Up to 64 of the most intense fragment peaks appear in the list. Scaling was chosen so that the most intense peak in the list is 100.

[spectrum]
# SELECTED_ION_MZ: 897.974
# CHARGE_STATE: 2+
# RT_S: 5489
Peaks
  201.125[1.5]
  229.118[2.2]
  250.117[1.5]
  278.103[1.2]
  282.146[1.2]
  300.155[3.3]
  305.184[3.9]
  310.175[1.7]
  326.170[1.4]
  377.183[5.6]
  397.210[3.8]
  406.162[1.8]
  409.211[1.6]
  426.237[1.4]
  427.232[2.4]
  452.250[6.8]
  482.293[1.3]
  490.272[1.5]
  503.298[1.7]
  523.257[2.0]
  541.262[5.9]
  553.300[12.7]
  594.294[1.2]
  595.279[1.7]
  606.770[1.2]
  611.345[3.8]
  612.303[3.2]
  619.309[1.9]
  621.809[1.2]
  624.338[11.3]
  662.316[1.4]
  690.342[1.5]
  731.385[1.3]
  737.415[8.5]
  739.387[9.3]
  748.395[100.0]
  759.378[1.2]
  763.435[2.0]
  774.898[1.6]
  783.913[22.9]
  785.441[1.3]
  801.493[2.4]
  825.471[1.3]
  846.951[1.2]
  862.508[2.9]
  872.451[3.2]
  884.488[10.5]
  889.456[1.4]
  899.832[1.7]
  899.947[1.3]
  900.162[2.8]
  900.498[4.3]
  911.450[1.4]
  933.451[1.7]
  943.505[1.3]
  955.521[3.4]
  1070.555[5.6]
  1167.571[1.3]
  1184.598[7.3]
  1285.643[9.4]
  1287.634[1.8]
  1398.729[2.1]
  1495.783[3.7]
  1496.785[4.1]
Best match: DLAPLTNDAFLATFTGK, probability 0.99
Mods: none
Chemical formula: C82H127N19O26
Share of listed intensity explained: 79%
Cleavages seen: 13 of 16
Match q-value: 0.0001
Neutral mass: 1793.933 Da
Order taken from the database: D1-L2, T15-K17
Assigned peaks:
m/z 305.184: y3
m/z 452.250: y4
m/z 553.300: y5
m/z 624.338: y6
m/z 737.415: y7
m/z 884.488: y8
m/z 955.521: y9
m/z 1070.555: y10
m/z 1184.598: y11
m/z 1285.643: y12
m/z 1398.729: y13
m/z 1495.783: y14
m/z 748.395: y14^2
m/z 783.913: y15^2
m/z 229.118: b2
m/z 300.155: b3
m/z 397.210: b4
m/z 611.345: b6
m/z 911.450: b9
m/z 1167.571: y11-NH3
m/z 739.387: y14-H2O^2
m/z 282.146: b3-H2O
m/z 201.125: a2
m/z 889.456: prec-NH3^2
m/z 426.237: internal PLTN
m/z 541.262: internal PLTND
m/z 612.303: internal PLTNDA
m/z 1496.785: y14 M+1

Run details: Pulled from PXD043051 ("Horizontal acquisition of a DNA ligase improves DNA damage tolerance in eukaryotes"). Material from Adineta vaga was analysed. Experimental condition: material: whole animal soluble protein extract. The peptides come from proteins digested with trypsin. Measurements were performed with timsTOF Pro as the instrument.